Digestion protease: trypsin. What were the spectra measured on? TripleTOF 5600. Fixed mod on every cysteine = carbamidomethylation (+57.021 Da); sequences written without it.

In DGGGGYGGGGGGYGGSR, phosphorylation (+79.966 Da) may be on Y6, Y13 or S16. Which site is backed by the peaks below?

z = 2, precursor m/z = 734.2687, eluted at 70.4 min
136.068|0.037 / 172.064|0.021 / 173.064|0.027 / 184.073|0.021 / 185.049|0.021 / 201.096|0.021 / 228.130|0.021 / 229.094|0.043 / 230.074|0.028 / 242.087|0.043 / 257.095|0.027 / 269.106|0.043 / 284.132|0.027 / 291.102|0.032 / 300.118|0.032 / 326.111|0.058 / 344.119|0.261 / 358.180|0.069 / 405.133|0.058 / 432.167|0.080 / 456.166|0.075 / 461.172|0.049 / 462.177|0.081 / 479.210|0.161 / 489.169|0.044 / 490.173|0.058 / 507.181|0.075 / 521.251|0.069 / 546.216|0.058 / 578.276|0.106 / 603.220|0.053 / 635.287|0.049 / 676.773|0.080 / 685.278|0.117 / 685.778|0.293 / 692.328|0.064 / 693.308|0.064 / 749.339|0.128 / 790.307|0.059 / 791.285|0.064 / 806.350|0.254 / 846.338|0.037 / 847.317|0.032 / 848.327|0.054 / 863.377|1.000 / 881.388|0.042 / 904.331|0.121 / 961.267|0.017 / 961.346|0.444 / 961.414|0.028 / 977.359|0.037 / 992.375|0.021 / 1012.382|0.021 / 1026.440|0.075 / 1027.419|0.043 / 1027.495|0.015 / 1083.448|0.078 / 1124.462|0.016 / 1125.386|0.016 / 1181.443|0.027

Putting the modification on S16 matches y4 at 456.166 and b13 at 1012.382; putting it on Y13 does not. Checked against y4 at 456.166, y10 at 904.331 and y11 at 961.346: S16 fits, no fit for Y6. Position of the modification: S16. Written out: DGGGGYGGGGGGYGGS[+79.9663]R.

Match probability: 99%
Explained peaks:
| m/z | ion |
|---|---|
| 863.377 | y11-H3PO4 |
| 961.346 | y11 |
| 344.119 | b5 |
| 806.350 | y10-H3PO4 |
| 749.339 | y9-H3PO4 |
| 904.331 | y10 |
| 685.278 | prec-H3PO4++ |
| 578.276 | y6-H3PO4 |
| 1083.448 | y13-H3PO4 |
| 456.166 | y4 |
| 507.181 | b6 |
| 1026.440 | y12-H3PO4 |
| 358.180 | y4-H3PO4 |
| 521.251 | y5-H3PO4 |
| 326.111 | b5-H2O |
| 603.220 | b8-H2O |
| 635.287 | y7-H3PO4 |
| 489.169 | b6-H2O |
| 229.094 | int GGGG |
| 847.317 | y9 |
| 230.074 | b3 |
| 1181.443 | y13 |
| 1012.382 | b13 |